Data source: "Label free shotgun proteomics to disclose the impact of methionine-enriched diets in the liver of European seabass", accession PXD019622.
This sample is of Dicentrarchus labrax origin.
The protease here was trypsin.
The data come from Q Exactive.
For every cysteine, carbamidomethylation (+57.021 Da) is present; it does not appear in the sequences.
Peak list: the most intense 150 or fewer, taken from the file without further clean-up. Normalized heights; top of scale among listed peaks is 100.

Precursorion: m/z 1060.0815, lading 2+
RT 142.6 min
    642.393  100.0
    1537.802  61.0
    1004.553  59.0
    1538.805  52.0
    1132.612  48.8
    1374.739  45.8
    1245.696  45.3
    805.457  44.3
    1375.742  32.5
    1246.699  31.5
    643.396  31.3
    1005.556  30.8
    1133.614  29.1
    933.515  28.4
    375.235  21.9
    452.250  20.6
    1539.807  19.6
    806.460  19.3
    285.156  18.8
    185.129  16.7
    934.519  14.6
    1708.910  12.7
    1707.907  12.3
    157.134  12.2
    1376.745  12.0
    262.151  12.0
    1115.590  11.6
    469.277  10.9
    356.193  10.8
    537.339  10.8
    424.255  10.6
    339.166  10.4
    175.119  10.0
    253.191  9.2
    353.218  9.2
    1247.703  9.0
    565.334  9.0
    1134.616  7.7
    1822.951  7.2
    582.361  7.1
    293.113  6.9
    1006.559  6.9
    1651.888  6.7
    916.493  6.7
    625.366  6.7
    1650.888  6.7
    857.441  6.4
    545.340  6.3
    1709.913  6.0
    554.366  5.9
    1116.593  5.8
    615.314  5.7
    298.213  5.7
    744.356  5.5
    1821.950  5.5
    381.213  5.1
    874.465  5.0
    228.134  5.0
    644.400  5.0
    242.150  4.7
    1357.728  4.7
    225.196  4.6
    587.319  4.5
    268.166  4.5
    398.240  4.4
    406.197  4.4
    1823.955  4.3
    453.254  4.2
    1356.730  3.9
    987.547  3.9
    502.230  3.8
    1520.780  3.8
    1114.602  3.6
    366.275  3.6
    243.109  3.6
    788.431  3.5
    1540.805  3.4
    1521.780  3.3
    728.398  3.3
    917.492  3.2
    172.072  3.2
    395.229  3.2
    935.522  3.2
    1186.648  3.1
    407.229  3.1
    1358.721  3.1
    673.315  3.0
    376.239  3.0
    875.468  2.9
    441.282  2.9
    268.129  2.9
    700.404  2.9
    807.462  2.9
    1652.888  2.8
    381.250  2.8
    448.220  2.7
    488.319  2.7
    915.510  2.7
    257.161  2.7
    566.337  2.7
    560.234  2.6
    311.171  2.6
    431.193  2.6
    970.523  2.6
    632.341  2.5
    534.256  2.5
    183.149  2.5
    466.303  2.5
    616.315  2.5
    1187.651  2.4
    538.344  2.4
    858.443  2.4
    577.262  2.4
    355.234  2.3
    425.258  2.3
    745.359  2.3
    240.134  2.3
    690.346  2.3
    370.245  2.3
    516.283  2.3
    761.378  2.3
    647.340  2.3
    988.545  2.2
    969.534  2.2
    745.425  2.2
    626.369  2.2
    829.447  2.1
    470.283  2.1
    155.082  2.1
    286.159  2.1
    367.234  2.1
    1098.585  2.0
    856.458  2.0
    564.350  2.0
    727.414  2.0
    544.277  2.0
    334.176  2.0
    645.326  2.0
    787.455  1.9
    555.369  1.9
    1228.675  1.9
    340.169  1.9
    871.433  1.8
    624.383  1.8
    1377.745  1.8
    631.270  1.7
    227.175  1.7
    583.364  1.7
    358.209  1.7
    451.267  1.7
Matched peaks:
ion	m/z
y1+	175.119
y2+	262.151
y3+	375.235
y4+	488.319
y5+	545.340
y6+	642.393
y7+	805.457
y8+	933.515
y9+	1004.553
y10+	1132.612
y11+	1245.696
y12+	1374.739
y13+	1537.802
y14+	1650.888
y15+	1707.907
y16+	1821.950
b2+	185.129
b3+	298.213
b5+	469.277
b6+	582.361
b7+	745.425
b8+	874.465
b9+	987.547
b11+	1186.648
y3-NH3+	358.209
y6-H2O+	624.383
y6-NH3+	625.366
y7-NH3+	788.431
y8-H2O+	915.510
y8-NH3+	916.493
y10-H2O+	1114.602
y11-NH3+	1228.675
y12-H2O+	1356.730
y13-NH3+	1520.780
b4-NH3+	395.229
b5-H2O+	451.267
b5-NH3+	452.250
b6-H2O+	564.350
b6-NH3+	565.334
b7-H2O+	727.414
b7-NH3+	728.398
b8-H2O+	856.458
b8-NH3+	857.441
b9-H2O+	969.534
b9-NH3+	970.523
b10-NH3+	1098.585
a2+	157.134
a5+	441.282
a6+	554.366
int(PG)	155.082
int(NG)	172.072
int(LL)	227.175
int(LN)	228.134
int(LQ)	242.150
int(PGI)	268.166
int(LNG)	285.156
int(YE)	293.113
int(GLY)	334.176
int(PGIL)	381.250
int(LLNG)	398.240
int(LYE)	406.197
int(NGLY)	448.220
int(YELQ)	534.256
int(LNG) iso1	286.159
y3+ iso1	376.239
b5-NH3+ iso1	453.254
b5+ iso1	470.283
a6+ iso1	555.369
b6-NH3+ iso1	566.337
b6+ iso1	583.364
y6-NH3+ iso1	626.369
y6+ iso1	643.396
y6+ iso2	644.400
y7+ iso1	806.460
y7+ iso2	807.462
b8-NH3+ iso1	858.443
b8+ iso1	875.468
y8-NH3+ iso1	917.492
y8+ iso1	934.519
y8+ iso2	935.522
b9+ iso1	988.545
y9+ iso1	1005.556
y9+ iso2	1006.559
y10+ iso1	1133.614
y10+ iso2	1134.616
b11+ iso1	1187.651
y11+ iso1	1246.699
y11+ iso2	1247.703
y12-H2O+ iso1	1357.728
y12-H2O+ iso2	1358.721
y12+ iso1	1375.742
y12+ iso2	1376.745
y12+ iso3	1377.745
y13-NH3+ iso1	1521.780
y13+ iso1	1538.805
y13+ iso2	1539.807
y13+ iso3	1540.805
y14+ iso1	1651.888
y14+ iso2	1652.888
y15+ iso1	1708.910
y15+ iso2	1709.913
y16+ iso1	1822.951
y16+ iso2	1823.955
Match: ALLNGLYELQAQYPGILSR (99%)
Calculated mass: 2118.1473 Da; Precursor mass error: +0.5 ppm; Bonds covered: 17 of 18; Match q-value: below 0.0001; Protein: 4-aminobutyrate aminotransferase, mitochondrial (abat, A0A8C4DWV3); Protein positions: 421-439; Organism: Dicentrarchus labrax; Measured neutral mass: 2118.148 Da